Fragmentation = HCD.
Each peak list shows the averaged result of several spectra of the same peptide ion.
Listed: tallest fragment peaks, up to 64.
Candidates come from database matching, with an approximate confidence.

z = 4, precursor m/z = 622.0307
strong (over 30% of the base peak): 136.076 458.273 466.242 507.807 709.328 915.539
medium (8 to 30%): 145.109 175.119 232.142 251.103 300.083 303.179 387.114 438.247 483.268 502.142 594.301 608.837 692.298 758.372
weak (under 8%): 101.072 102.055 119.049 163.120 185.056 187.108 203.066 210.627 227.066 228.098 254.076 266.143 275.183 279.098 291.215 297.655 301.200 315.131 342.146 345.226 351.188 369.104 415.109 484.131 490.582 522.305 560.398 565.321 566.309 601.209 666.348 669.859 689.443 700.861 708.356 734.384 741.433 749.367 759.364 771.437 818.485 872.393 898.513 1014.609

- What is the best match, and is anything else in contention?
  (itraq4)-SAYQDYDS(ph)DSDVPEELK(itraq4)R
Estimated confidence: very strong, 98%
Could also be: none close

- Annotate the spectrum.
  101.072 imm. Q
102.055 imm. E
136.076 imm. Y
145.109 whole tag
175.119 y1
185.056 int DS-H2O
203.066 int DS
232.142 b1
251.103 int DY-CO
275.183 a2
279.098 int DY
303.179 b2
345.226 y4^2+
438.247 a3
458.273 y6^2+
466.242 b3
507.807 y7^2+
560.398 y3
565.321 y8^2+
566.309 a4
594.301 b4
608.837 y9^2+
666.348 y10^2+
689.443 y4
692.298 b5-NH3
700.861 y11-H3PO4^2+
709.328 b5
741.433 int PEELK(itraq4)
758.372 y12-H3PO4^2+
818.485 y5
872.393 b6
898.513 y6-NH3
915.539 y6
1014.609 y7